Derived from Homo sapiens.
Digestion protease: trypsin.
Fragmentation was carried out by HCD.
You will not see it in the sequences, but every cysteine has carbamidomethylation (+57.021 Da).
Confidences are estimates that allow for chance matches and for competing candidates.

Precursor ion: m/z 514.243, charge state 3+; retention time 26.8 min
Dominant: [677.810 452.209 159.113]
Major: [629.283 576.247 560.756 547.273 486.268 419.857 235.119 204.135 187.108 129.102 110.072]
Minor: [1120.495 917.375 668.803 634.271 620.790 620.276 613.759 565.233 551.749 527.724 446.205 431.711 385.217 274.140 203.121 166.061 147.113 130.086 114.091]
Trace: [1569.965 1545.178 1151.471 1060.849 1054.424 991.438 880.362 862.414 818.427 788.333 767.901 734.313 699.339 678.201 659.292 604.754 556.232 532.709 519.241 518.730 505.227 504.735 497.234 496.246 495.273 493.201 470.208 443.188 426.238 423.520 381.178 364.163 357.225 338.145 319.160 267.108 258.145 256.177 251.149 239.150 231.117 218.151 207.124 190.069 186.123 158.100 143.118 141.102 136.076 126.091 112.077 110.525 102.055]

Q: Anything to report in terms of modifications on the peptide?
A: No, nothing to report.

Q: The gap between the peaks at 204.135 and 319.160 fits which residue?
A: The interval measures 115.025 and matches aspartate (D), residue mass 115.027.

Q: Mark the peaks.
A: 159.113 is a2 | 452.209 is y11+++ | 677.810 is y11++ | 629.283 is y10++ | 235.119 is int. PH | 204.135 is y2 | 129.102 is y1-H2O | 419.857 is y10+++ | 560.756 is y9++ | 187.108 is b2 | 110.072 is imm(H) | 147.113 is y1 | 668.803 is y11-H2O++ | 1120.495 is y9 | 130.086 is y1-NH3 | 551.749 is y9-H2O++ | 620.276 is y10-H2O++ | 431.711 is y7++ | 207.124 is int. PH-CO | 319.160 is y3 | 267.108 is int. HE | 186.123 is y2-H2O | 493.201 is int. PHEE | 862.414 is y7 | 102.055 is imm(E) | 364.163 is int. PHE | 136.076 is imm(Y)

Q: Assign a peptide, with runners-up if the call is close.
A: SVPHEEYRSHDGK
P(correct): 99%
Not ruled out: n/a